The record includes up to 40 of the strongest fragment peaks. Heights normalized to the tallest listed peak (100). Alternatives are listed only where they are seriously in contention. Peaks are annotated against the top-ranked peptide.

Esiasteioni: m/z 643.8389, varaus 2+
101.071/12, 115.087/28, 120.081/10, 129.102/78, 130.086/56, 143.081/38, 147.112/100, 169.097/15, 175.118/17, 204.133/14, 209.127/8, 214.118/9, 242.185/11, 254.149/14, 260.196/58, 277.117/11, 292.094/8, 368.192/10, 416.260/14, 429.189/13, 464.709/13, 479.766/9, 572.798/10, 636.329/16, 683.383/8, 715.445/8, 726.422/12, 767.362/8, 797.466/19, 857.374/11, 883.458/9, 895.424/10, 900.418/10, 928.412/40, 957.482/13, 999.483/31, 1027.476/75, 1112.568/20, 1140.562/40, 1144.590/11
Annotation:
- 147.112: y1
- 260.196: y2
- 715.445: y6
- 479.766: y8(2+)
- 1144.590: y10
- 572.798: y10(2+)
- 143.081: b2
- 214.118: b3
- 857.374: b8
- 429.189: b8(2+)
- 928.412: b9
- 464.709: b9(2+)
- 1027.476: b10
- 1140.562: b11
- 129.102: y1-18
- 130.086: y1-17
- 242.185: y2-18
- 115.087: a2
- 900.418: a9
- 999.483: a10
- 1112.568: a11
- 101.071: Imm-Q
Likeliest peptide: AAADQDREAVLK
P(correct): 0.99
PTMs: none; Elemental formula: C53H91N17O20; Theoretical neutral mass: 1285.6626 Da; Precursor mass error: +0.5 ppm; Explained intensity: 76%; Protein match: Atypical kinase COQ8A, mitochondrial (Coq8a, Q5BJQ0); Order taken from the database: Q5-D6, R7-E8

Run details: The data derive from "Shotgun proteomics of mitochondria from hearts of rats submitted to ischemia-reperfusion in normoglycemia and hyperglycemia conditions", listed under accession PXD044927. Source organism: Rattus norvegicus. Recorded for this sample: material: cardiac mitochondria; treatment: ex vivo ischemia-reperfusion; medium: hyperglycemic Krebs-Henseleit buffer. The digestion used trypsin. Instrument of acquisition: Q Exactive HF.